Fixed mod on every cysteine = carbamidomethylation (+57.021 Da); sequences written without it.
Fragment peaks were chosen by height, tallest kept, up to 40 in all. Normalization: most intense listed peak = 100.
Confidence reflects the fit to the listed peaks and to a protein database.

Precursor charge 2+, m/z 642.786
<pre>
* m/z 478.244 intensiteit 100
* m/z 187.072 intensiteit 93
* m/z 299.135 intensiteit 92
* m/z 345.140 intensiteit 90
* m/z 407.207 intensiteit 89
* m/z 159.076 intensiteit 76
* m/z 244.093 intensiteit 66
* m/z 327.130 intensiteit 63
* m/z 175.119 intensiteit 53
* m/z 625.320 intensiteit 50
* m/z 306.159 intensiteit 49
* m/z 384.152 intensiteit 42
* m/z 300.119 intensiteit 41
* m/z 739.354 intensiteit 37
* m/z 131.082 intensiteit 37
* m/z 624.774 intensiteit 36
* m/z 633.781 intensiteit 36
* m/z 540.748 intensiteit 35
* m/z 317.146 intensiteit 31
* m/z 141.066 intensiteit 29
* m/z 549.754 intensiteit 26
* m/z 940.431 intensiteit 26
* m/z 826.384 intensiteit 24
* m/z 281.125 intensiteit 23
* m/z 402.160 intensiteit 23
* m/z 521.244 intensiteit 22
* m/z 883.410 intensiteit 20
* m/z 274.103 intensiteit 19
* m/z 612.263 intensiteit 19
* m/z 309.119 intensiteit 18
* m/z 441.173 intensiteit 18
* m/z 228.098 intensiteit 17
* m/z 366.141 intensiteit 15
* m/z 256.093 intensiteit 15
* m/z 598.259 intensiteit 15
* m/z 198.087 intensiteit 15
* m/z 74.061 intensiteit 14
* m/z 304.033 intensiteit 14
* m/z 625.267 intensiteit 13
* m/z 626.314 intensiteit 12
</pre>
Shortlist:
  ADGTGGSNFATMR (near certain)
Theoretical neutral mass: 1283.5564 Da
Bonds covered: 10 of 12
Source protein: Cytochrome c peroxidase, mitochondrial (CCP1, Q6URB0)
Residues: 146-158
Taxon: Cryptococcus neoformans
Annotation: immonium T at 74.061, a(2) at 159.076, y(1) at 175.119, b(2) at 187.072, b(3) at 244.093, internal DGT-H2O at 256.093, internal DGT at 274.103, y(2) at 306.159, a(4) at 317.146, b(4)-H2O at 327.130, b(4) at 345.140, b(5)-H2O at 384.152, b(5) at 402.160, y(3) at 407.207, b(6)-H2O at 441.173, y(4) at 478.244, y(10)^2 at 521.244, y(11)-H2O^2 at 540.748, y(11)^2 at 549.754, y(12)-H2O^2 at 598.259, precursor-H2O^2 at 633.781, y(6) at 739.354, y(7) at 826.384, y(8) at 883.410, y(9) at 940.431

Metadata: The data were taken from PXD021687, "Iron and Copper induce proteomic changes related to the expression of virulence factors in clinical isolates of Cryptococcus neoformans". Material from Cryptococcus neoformans VNI was analysed. Recorded for this sample: strain: clinical isolate 2807 (VNI); material: cytoplasmic protein extract of yeast cells; medium: minimal medium. The protease used was trypsin. Acquired on Q Exactive HF.